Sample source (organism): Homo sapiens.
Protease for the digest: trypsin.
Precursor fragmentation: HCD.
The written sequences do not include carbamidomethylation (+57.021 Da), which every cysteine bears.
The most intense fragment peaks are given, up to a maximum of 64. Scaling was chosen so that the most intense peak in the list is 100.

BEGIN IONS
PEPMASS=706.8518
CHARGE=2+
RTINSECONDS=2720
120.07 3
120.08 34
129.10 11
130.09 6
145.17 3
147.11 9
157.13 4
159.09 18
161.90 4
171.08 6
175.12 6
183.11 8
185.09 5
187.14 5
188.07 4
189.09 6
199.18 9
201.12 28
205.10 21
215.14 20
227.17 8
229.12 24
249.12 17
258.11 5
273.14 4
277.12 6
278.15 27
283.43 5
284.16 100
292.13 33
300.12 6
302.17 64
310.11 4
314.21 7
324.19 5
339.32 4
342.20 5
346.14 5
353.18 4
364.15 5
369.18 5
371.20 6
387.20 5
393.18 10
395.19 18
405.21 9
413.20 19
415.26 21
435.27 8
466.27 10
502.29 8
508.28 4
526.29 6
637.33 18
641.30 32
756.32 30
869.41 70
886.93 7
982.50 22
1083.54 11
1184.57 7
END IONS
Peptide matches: {"LDTTLIDFTDMK": "confident, 99%"}
PTMs: none | Chemical formula: C62H101N13O22S | Calculated monoisotopic mass: 1411.6905 Da | Precursor mass error: -1.0 ppm | Intensity explained: 54% | Bonds covered: 9 of 11 | Protein match: Ankyrin repeat domain-containing protein 13C (ANKRD13C, Q8N6S4) | Residues: 260-271 | Protein's organism: Homo sapiens | Observed mass: 1411.689 Da | Order not shown by the fragments: L1-D2, F8-T9
Interpreted peaks: 120.08 [immonium F] | 129.10 [y1-H2O] | 130.09 [y1-NH3] | 147.11 [y1] | 187.14 [int. TL-CO] | 199.18 [int. LI-CO] | 201.12 [a2] | 215.14 [int. TL] | 227.17 [int. LI] | 229.12 [b2] | 249.12 [int. FT] | 278.15 [y2] | 302.17 [a3] | 342.20 [int. LID] | 393.18 [y3] | 413.20 [b4-H2O] | 526.29 [b5-H2O] | 641.30 [y5] | 756.32 [y6] | 869.41 [y7] | 982.50 [y8] | 1083.54 [y9] | 1184.57 [y10]